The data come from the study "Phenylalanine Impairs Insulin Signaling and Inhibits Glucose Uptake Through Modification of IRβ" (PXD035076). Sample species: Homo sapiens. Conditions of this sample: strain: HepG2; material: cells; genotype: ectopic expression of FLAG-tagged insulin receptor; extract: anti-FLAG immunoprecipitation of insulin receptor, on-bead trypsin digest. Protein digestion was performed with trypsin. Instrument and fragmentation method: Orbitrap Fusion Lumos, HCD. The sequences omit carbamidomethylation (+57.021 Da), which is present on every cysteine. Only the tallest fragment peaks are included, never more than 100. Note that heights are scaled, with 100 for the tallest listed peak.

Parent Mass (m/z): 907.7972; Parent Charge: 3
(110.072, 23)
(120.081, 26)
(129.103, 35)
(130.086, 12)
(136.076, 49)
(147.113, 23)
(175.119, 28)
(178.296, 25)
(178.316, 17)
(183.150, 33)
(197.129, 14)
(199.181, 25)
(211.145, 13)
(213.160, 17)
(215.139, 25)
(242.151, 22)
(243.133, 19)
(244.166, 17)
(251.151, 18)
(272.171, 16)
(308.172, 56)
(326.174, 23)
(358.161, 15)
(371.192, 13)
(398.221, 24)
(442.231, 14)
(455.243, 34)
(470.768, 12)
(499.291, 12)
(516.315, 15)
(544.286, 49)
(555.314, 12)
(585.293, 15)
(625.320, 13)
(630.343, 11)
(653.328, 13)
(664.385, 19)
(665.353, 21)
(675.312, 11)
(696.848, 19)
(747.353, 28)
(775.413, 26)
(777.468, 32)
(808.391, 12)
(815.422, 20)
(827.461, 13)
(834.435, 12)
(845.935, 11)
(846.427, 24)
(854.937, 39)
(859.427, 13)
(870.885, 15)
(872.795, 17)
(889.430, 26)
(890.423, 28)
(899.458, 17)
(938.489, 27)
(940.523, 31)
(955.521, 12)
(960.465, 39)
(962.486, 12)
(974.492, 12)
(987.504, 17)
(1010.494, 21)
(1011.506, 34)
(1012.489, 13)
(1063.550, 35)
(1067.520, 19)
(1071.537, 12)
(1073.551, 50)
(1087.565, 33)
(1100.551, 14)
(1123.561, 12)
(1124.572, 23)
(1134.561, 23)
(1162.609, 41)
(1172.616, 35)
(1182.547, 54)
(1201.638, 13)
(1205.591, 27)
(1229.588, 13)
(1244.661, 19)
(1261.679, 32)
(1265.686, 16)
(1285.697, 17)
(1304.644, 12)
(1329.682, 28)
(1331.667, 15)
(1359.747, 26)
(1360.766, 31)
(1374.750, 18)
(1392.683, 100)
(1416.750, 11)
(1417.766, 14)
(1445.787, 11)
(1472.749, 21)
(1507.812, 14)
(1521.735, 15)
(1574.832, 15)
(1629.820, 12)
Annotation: 110.072: imm H | 129.103: y1-H2O+ | 130.086: y1-NH3+ | 136.076: imm Y | 147.113: y1+ | 308.172: internal HGL | 326.174: internal PID | 358.161: internal IDE | 470.768: b8++ | 499.291: y4-NH3+ | 516.315: y4+ | 544.286: b9++ | 664.385: b6+ | 665.353: b11++ | 696.848: y11++ | 775.413: y6+ | 777.468: b7+ | 938.489: y7+ | 940.523: b8+ | 1067.520: y8+ | 1087.565: b9+ | 1134.561: y18-H2O++ | 1182.547: y9+ | 1265.686: b11-CH4SO+ | 1329.682: b11+ | 1392.683: y11+ | 1521.735: y12+
Ranked matches: {"KHGLEVIYM[Oxidation]IEPIDEYCVQQLK": "almost certain"}
PTMs: oxidation on M9
Molecular formula: C122H193N29O37S2
Error: +5.3 ppm
Bond coverage: 12 of 21
Protein: Heat shock protein HSP 90-alpha (HSP90AA1, P07900)
Position in protein: 513-534
Order not fixed by the main ion series: K1-V6, P12-I13, C17-V18, Q19-L21
Looks chimeric with: LQEALVVTQGFIGSEPK, charge 2, m/z 908.50; its peaks: 242.151: b2+ | 244.166: y2+ | 371.192: b3+ | 442.231: b4+ | 555.314: b5+ | 630.343: y6+ | 834.435: y8+ | 1063.550: y10+ | 1162.609: y11+ | 1261.679: y12+